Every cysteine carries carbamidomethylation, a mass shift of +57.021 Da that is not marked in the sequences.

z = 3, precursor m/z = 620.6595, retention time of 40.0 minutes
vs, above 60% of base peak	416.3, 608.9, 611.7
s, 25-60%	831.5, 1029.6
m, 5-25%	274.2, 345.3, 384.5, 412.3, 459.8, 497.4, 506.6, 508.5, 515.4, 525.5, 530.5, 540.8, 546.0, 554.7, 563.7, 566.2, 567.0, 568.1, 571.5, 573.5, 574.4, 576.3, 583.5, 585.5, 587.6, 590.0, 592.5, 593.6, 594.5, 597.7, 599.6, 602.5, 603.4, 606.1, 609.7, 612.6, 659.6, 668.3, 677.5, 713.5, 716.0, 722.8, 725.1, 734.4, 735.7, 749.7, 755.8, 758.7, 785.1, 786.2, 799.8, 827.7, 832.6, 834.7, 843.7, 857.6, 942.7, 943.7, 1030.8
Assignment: KIAVLTSGGDSPGM[Oxidation]NAAVR (confidence 0.99)
Modified residues: oxidation on M14 | Monoisotopic mass: 1858.9571 Da | Mass error: -0.2 ppm | Share of listed intensity explained: 63% | Bond coverage: 13 of 18 | From protein: ATP-dependent 6-phosphofructokinase (pfkA, A6QHN3) | Residues: 3-21 | Taxon: Staphylococcus aureus | Measured neutral mass: 1858.957 Da | Order taken from the database: K1-V4, T6-S7, G9-D10
Interpreted peaks: y4 416.3 | y13-H2O++ 608.9 | b11 1029.6 | y8 831.5 | y15++ 725.1 | y7 734.4 | y15-H2O++ 716.0 | b11++ 515.4 | b18++ 843.7 | y9++ 459.8 | b13++ 592.5 | b4 412.3 | y14++ 668.3 | y2 274.2 | b10 942.7 | b18-H2O++ 834.7 | y3 345.3 | b5 525.5 | y12++ 574.4 | b16++ 758.7 | b11 13C 1030.8 | y11++ 546.0 | b17-H2O++ 785.1 | y5 530.5 | y6 677.5 | b10 13C 943.7 | y18-H2O++ 857.6 | a5 497.4 | y8 13C 832.6 | b13-H2O++ 583.5 | b7 713.5

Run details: The biological material was derived from Staphylococcus aureus subsp. aureus str. Newman. Conditions of this sample: strain: Newman; material: cells; medium: chemically defined medium without methionine; treatment: methionine addition after methionine deprivation; dose: 10 mM methionine; time: 60 min after methionine addition; method: Orbitrap Elite, label-free. Cleavage enzyme: trypsin. The fragmentation method was CID. Fragment m/z values are accurate only to about 0.5.